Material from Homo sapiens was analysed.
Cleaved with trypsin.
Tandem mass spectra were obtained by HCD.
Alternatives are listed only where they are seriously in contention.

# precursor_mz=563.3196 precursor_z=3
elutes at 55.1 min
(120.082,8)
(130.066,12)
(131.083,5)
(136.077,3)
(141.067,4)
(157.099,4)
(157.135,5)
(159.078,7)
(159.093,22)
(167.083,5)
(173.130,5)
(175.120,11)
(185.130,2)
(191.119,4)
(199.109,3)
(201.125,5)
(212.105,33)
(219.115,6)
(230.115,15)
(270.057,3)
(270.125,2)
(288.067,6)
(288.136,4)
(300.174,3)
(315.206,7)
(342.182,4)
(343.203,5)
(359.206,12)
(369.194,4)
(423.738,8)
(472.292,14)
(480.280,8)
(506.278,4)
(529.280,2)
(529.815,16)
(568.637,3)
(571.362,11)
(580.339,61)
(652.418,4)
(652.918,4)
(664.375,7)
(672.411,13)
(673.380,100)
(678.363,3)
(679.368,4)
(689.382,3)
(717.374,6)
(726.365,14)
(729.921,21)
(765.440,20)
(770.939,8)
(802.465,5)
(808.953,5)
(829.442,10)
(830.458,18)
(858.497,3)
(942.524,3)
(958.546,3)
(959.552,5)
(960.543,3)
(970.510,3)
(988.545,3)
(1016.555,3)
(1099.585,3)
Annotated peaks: 175.120: y1 | 506.278: y4 | 423.738: y7^2+ | 959.552: y8 | 480.280: y8^2+ | 529.815: y9^2+ | 580.339: y10^2+ | 673.380: y11^2+ | 729.921: y12^2+ | 765.440: y13^2+ | 808.953: y14^2+ | 159.078: b2 | 230.115: b3 | 343.203: b4 | 529.280: b5 | 829.442: y7-17 | 942.524: y8-17 | 664.375: y11-18^2+ | 141.067: b2-18 | 212.105: b3-18 | 131.083: a2 | 315.206: a4 | 157.135: int AL-28 | 173.130: int TV-28 | 185.130: int AL | 201.125: int TV | 270.125: int WT-18 | 288.136: int WT | 300.174: int LW | 159.093: imm W
Likeliest peptide: ASALWTVLPSRMSLR 99%
PTMs: none
Calculated monoisotopic mass: 1686.9239 Da
Mass error: +7.7 ppm
Protein: UDP-GalNAc:beta-1,3-N-acetylgalactosaminyltransferase 1 (B3GALNT1, O75752)
Residues: 2-16